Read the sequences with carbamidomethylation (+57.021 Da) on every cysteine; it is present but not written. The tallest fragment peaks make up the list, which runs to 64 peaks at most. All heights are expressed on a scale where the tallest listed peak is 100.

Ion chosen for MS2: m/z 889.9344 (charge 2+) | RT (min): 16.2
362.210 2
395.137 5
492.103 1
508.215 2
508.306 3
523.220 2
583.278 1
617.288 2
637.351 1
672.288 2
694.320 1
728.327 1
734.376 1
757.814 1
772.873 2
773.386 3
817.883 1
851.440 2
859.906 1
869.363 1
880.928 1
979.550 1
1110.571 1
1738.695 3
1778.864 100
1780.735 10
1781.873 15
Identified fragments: 508.306 y4 | 637.351 y5 | 851.440 y7 | 979.550 y8 | 772.873 y12++ | 395.137 b3 | 508.215 b4 | 880.928 parent-H2O++
Match: AYCIYEKDVEYVVK
ID confidence: 0.90
Share of listed intensity explained: 10%; Bonds covered: 7 of 13; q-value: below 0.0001; Protein: Protein translocase subunit SecA (secA, B2UPV6); Protein positions: 489-502; Taxon: Akkermansia muciniphila; Residues the ladder does not order: A1-Y2, Y5-E6, D8-V9, Y11-K14

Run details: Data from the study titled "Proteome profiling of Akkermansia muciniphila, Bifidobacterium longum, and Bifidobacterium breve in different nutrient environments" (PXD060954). The specimen is from Akkermansia muciniphila ATCC BAA-835. Recorded for this sample: strain: ATCC BAA-835; treatment: monoculture; medium: BHI base medium; material: cell pellet; time: 24 h. Digestion enzyme: trypsin. Data acquired on timsTOF Pro.